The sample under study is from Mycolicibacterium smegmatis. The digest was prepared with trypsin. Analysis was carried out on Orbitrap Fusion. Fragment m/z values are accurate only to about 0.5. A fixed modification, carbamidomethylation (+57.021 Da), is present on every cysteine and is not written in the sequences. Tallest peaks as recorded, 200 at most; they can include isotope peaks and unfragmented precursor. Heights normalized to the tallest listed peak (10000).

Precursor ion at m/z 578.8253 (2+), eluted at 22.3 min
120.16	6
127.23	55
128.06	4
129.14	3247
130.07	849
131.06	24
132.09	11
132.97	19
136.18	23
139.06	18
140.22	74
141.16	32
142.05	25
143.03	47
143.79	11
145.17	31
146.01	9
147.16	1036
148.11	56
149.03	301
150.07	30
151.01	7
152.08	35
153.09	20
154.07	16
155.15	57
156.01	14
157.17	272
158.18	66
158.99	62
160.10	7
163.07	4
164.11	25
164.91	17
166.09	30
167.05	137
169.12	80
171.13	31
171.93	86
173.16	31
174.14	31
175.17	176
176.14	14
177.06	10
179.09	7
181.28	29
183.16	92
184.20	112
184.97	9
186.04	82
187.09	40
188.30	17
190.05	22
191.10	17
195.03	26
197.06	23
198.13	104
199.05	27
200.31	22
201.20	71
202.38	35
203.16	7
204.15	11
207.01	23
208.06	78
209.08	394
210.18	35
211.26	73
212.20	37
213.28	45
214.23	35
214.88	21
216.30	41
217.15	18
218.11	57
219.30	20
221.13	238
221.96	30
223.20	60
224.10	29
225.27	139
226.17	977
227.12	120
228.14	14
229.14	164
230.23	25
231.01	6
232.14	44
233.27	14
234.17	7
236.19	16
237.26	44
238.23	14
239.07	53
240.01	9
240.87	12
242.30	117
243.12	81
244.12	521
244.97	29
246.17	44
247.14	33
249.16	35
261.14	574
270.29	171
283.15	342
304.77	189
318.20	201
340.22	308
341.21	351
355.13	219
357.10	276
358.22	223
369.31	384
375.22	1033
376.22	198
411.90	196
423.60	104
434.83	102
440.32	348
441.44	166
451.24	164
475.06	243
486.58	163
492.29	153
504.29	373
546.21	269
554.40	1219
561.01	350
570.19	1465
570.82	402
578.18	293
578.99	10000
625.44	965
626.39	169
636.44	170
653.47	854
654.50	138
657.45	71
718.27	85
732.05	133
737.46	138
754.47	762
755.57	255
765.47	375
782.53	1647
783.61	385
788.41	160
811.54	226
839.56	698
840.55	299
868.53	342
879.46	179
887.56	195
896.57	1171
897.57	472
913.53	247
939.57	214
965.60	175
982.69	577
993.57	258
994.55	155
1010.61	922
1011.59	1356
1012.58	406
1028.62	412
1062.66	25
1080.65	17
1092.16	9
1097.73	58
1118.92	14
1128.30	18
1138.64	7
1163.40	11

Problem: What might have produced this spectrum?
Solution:
- RLVANVEGGNK	99%

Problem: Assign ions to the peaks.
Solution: 129.14 a1, 782.53 b7, 570.19 prec-H2O^2, 554.40 b5, 896.57 b9, 147.16 y1, 375.22 y4, 625.44 a6, 1010.61 b10, 653.47 b6, 754.47 a7, 839.56 b8, 261.14 y2, 897.57 b9 M+1, 783.61 b7 M+1, 369.31 b3, 765.47 b7-NH3, 504.29 y5, 341.21 a3, 440.32 b4, 868.53 a9, 840.55 b8 M+1, 993.57 b10-NH3, 811.54 a8, 318.20 y3, 376.22 y4 M+1, 887.56 y9, 879.46 b9-NH3, 270.29 b2, 636.44 b6-NH3, 788.41 y8, 994.55 b10-NH3 M+1, 654.50 b6 M+1, 242.30 a2

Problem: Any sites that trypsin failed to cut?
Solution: The sequence shows 1: after R1.

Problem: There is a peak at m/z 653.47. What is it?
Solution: Assignment for m/z 653.47: b6, i.e. the first 6 residues (RLVANV), charge 1+.